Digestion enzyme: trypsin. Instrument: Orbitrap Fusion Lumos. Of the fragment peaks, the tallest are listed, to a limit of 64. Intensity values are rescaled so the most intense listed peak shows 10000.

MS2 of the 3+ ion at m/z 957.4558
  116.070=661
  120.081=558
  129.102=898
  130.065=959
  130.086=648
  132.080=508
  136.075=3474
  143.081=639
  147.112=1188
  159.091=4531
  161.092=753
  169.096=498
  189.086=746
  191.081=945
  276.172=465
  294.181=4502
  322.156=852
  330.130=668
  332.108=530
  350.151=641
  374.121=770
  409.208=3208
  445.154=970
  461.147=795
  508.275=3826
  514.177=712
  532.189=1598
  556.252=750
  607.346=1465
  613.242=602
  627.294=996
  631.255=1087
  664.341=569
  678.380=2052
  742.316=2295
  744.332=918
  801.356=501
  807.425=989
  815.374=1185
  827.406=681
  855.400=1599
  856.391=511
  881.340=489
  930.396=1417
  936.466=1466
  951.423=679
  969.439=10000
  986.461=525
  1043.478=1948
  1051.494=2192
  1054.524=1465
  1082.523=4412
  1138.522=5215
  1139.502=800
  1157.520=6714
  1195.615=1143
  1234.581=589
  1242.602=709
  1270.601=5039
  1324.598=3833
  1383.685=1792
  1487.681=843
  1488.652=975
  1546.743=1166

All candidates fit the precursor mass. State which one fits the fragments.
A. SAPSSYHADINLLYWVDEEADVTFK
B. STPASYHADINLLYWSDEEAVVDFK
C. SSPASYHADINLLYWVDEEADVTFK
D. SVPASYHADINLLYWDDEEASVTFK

Answer: B

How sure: almost certain, 99%
Fragment matches: y1 (147.112), y2 (294.181), y3 (409.208), y4 (508.275), y5 (607.346), y6 (678.380), y7 (807.425), y8 (936.466), y9 (1051.494), y10 (1138.522), y11 (1324.598), y12 (1487.681), b2 (189.086), b7 (744.332), b8 (815.374), b9 (930.396), b10 (1043.478), b11 (1157.520), b12 (1270.601), b13 (1383.685), b14 (1546.743), y1-H2O (129.102), y1-NH3 (130.086), y2-H2O (276.172), b11-H2O (1139.502), b12-NH3²⁺ (627.294), a2 (161.092), a12 (1242.602), PA internal (169.096), YW-CO internal (322.156), EEA internal (330.130), SDE internal (332.108), YW internal (350.151), DEE internal (374.121), DEEA internal (445.154), PASYH internal (556.252), Imm-F (120.081), Imm-Y (136.075), Imm-W (159.091)